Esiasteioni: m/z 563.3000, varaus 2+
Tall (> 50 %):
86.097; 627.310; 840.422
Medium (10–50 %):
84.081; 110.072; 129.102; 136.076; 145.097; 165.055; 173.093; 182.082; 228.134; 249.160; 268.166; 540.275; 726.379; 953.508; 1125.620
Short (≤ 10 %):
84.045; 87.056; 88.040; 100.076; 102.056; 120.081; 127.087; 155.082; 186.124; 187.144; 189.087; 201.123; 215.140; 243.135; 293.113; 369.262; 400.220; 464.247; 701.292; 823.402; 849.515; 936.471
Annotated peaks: 182.082 -> y1, 540.275 -> y4, 627.310 -> y5, 726.379 -> y6, 840.422 -> y7, 953.508 -> y8, 173.093 -> b2, 400.220 -> b4, 823.402 -> y7-NH3, 155.082 -> b2-H2O, 268.166 -> b3-H2O, 464.247 -> b9-NH3++, 145.097 -> a2, 187.144 -> internal TL-CO, 189.087 -> internal ST, 215.140 -> internal TL, 228.134 -> internal LN, 86.097 -> imm L/I, 87.056 -> imm N, 136.076 -> imm Y
Match: ATLNVSTTRY, 99%
Molecular formula: C48H80N14O17
Matched intensity: 68%
From protein: Ankyrin repeat domain-containing protein 10 (ANKRD10, Q9NXR5)
Protein positions: 82-91
Organism: Homo sapiens

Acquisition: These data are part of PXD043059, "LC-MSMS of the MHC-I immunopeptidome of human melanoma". Biological source: Homo sapiens. The sample: extract: MHC class I immunoprecipitated peptides. No protease digestion was performed before the peptides were measured. Source instrument: orbitrap.